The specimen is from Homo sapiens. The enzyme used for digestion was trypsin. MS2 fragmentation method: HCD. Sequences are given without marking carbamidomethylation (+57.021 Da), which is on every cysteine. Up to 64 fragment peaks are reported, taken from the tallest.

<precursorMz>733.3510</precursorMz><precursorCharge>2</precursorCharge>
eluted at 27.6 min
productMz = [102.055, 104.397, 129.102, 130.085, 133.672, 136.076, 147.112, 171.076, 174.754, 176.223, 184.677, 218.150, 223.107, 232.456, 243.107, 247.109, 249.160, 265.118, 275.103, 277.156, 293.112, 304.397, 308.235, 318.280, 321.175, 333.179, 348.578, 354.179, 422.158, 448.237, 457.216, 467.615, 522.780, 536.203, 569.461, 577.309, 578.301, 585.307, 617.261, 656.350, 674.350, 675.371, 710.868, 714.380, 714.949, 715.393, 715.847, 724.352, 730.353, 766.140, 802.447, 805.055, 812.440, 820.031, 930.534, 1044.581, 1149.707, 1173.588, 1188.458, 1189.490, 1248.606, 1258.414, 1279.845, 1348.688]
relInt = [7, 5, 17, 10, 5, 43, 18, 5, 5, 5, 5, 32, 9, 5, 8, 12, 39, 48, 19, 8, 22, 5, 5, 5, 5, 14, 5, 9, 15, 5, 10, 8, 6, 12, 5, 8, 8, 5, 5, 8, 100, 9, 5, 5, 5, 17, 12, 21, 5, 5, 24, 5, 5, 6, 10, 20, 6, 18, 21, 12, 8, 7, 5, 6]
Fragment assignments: y1 +K 147.11, y2 +A 218.15, y3 +D 333.18, y5 +PF 577.31, y6 +P 674.35, y7 +K 802.45, y9 2+ +NQ 522.78, y10 +E 1173.59, b2 +[Acetyl]-SY 293.11, b3 +E 422.16, b4 +N 536.20, y1-H2O 129.10, y1-NH3 130.09, y6-H2O 656.35, y10-H2O 2+ 578.30, b2-H2O 275.10, a1 102.06, a2 265.12, precursor-H2O 2+ 724.35, int. NQ 243.11, imm Y 136.08
Ranking:
1. [Acetyl]-SYENQKPPFDAK (99%)
Modifications: acetylation on the N-terminus
Monoisotopic mass: 1464.6885 Da
Intensity explained: 57%
Taxon: Homo sapiens
Observed mass: 1464.687 Da